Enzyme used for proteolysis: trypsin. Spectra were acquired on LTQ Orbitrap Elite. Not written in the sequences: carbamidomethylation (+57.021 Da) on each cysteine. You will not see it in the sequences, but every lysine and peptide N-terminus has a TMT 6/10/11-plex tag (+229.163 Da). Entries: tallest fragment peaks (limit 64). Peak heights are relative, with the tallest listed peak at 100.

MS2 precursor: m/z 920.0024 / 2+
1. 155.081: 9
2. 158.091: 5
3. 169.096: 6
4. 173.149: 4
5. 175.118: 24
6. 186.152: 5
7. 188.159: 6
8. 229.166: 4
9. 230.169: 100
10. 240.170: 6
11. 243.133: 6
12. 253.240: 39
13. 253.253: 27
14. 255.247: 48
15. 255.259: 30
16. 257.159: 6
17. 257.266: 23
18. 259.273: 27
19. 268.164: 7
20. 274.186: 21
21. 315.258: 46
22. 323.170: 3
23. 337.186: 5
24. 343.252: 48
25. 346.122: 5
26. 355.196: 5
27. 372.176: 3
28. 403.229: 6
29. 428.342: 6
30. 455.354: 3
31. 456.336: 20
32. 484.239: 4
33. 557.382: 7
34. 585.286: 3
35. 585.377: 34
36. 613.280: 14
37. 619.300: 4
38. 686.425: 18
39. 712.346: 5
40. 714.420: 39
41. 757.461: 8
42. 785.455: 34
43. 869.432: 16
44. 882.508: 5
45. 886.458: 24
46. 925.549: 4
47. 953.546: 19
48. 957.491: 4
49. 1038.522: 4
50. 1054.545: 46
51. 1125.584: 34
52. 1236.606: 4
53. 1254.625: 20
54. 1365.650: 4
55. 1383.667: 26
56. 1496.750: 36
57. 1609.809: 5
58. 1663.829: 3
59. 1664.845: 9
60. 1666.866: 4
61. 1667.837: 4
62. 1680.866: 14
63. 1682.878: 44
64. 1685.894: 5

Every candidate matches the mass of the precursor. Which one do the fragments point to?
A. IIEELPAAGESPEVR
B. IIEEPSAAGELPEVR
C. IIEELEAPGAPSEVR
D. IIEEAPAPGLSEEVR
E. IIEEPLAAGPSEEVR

It is D, IIEEAPAPGLSEEVR. Matched fragment ions of the b and y series: 11 for A, 11 for B, 11 for C, 18 for D and 12 for E.

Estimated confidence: secure
What each peak is: 155.081: internal PG; 158.091: y1-NH3; 169.096: internal AP; 175.118: y1; 230.169: intact tag; 243.133: internal IE; 257.159: y2-NH3; 268.164: internal PGL; 274.186: y2; 315.258: a1; 323.170: internal PAPG; 337.186: internal APAP; 343.252: b1; 346.122: internal SEE; 355.196: internal PGLS; 372.176: internal IEE; 403.229: y3; 428.342: a2; 456.336: b2; 484.239: internal PGLSE; 557.382: a3; 585.377: b3; 613.280: internal PGLSEE; 619.300: y5; 686.425: a4; 714.420: b4; 757.461: a5; 785.455: b5; 869.432: y8-NH3; 882.508: b6; 886.458: y8; 925.549: a7; 953.546: b7; 957.491: y9; 1054.545: y10; 1125.584: y11; 1236.606: y12-H2O; 1254.625: y12; 1365.650: y13-H2O; 1383.667: y13; 1496.750: y14